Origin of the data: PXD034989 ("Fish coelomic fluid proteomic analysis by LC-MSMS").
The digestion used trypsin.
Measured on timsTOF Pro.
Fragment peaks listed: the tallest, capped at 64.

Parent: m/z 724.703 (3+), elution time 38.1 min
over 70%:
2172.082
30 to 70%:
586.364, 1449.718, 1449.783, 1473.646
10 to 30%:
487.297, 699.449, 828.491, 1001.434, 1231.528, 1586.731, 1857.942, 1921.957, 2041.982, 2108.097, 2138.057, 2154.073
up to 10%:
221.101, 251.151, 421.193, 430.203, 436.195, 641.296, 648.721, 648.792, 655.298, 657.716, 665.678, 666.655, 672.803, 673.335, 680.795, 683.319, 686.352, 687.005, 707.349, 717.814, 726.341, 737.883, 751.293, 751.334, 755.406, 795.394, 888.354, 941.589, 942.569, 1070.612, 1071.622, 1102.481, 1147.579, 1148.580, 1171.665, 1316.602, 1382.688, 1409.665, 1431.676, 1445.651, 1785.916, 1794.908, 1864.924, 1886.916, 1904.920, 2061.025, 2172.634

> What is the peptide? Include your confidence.
LHGAHM[Oxidation]SHNTELEIVGLAAR
Certainty: 99%

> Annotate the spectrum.
487.297 → y5
586.364 → y6
699.449 → y7
828.491 → y8
1070.612 → y10
1171.665 → y11
755.406 → y14(2+)
1864.924 → y17
1921.957 → y18
687.005 → y19(3+)
251.151 → b2
1001.434 → b9
1102.481 → b10
1231.528 → b11
672.803 → b12(2+)
1473.646 → b13
1586.731 → b14
1857.942 → y18-64
1904.920 → y18-17
2041.982 → y19-17
1445.651 → a13
2172.082 → precursor
1071.622 → y10 13C